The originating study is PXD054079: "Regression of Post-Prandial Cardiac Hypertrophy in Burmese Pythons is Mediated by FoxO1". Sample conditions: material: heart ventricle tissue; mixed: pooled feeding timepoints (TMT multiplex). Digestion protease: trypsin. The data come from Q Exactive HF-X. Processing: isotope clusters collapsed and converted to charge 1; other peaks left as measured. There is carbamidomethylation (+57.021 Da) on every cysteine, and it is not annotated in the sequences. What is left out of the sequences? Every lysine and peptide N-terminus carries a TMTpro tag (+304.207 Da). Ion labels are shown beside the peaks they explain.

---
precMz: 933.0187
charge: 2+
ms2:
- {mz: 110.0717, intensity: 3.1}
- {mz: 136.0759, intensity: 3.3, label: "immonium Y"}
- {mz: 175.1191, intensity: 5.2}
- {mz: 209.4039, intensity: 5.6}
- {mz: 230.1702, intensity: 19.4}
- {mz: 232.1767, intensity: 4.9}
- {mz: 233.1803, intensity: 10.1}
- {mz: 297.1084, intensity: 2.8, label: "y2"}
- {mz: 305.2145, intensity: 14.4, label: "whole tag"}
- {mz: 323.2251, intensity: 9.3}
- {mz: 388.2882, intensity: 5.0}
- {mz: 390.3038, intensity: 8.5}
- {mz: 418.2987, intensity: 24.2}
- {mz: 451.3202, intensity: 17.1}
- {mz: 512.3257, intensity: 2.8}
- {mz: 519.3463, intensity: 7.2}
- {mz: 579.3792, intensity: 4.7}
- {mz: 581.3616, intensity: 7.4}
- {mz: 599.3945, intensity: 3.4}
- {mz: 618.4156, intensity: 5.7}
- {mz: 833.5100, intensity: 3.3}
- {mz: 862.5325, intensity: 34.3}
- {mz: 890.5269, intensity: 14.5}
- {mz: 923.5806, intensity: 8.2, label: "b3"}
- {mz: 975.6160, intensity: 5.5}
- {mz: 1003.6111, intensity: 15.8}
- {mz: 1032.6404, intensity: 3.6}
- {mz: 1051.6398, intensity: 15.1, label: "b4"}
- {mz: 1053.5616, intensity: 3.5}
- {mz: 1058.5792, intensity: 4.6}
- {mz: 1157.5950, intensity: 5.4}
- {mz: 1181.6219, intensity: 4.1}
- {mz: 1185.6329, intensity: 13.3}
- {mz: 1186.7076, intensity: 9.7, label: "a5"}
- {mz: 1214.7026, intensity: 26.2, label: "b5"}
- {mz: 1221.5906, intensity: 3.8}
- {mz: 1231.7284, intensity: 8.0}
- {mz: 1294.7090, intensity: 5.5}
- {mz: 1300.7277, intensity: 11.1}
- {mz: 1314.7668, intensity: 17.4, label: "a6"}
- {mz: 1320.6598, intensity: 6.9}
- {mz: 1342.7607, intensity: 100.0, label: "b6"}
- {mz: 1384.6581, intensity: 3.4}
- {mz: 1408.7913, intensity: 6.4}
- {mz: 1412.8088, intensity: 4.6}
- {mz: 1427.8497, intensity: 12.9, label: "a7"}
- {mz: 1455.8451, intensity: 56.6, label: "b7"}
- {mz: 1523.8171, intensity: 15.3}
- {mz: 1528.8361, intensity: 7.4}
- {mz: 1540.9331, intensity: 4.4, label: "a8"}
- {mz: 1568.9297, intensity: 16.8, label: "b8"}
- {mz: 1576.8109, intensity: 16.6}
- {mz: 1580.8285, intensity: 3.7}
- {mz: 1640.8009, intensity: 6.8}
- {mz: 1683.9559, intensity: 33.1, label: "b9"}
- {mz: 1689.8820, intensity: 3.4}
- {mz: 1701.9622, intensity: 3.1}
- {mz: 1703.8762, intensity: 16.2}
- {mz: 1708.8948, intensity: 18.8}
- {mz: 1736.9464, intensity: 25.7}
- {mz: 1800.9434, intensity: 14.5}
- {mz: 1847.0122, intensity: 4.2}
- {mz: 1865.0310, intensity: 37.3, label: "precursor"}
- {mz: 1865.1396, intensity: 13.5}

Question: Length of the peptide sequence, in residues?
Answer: Its length is 10 residues.

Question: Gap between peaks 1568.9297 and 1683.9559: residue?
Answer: The step is 115.0262; aspartate (D) has residue mass 115.0269 and matches it.

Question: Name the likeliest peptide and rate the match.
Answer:
  GKEQYQLLDY, very high, 99%

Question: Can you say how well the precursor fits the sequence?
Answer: Theoretical m/z 933.0187; mass error 0.0 ppm.

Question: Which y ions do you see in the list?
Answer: y2.

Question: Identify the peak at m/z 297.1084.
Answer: The ion observed at m/z 297.1084 is y2. It represents the last 2 residues (DY), charge 1+.